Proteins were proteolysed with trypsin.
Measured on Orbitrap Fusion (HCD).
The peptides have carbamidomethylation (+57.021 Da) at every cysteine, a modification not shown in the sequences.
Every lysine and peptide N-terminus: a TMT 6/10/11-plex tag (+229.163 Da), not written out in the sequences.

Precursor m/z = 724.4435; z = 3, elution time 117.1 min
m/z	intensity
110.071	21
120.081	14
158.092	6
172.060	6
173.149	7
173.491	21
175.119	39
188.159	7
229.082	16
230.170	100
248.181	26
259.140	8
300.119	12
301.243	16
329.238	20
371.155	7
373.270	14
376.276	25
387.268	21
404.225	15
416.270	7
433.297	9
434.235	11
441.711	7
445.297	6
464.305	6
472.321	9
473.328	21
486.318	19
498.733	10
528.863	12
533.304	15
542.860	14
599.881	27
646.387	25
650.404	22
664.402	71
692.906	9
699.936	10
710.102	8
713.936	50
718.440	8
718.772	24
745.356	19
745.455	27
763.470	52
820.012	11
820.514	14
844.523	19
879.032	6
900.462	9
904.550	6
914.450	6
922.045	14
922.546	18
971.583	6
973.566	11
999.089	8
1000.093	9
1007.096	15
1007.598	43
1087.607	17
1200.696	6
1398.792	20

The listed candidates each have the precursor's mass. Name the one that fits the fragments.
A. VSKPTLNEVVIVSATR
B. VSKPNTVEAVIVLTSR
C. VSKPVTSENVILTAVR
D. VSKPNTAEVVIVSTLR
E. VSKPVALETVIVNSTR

A = VSKPTLNEVVIVSATR.

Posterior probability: 0.99
Labelled peaks: 175.119 -> y1, 434.235 -> y4, 533.304 -> y5, 646.387 -> y6, 745.455 -> y7, 844.523 -> y8, 973.566 -> y9, 1087.607 -> y10, 1200.696 -> y11, 1398.792 -> y13, 922.045 -> y15++, 329.238 -> b1, 416.270 -> b2, 387.268 -> b3++, 486.318 -> b5++, 542.860 -> b6++, 599.881 -> b7++, 664.402 -> b8++, 713.936 -> b9++, 763.470 -> b10++, 820.012 -> b11++, 158.092 -> y1-NH3, 259.140 -> y2-NH3, 904.550 -> b13-NH3++, 301.243 -> a1, 718.440 -> precursor-H2O+++, 718.772 -> precursor-NH3+++, 445.297 -> int SK, 230.170 -> tag ion, 820.514 -> b11++ isotope, 922.546 -> y15++ isotope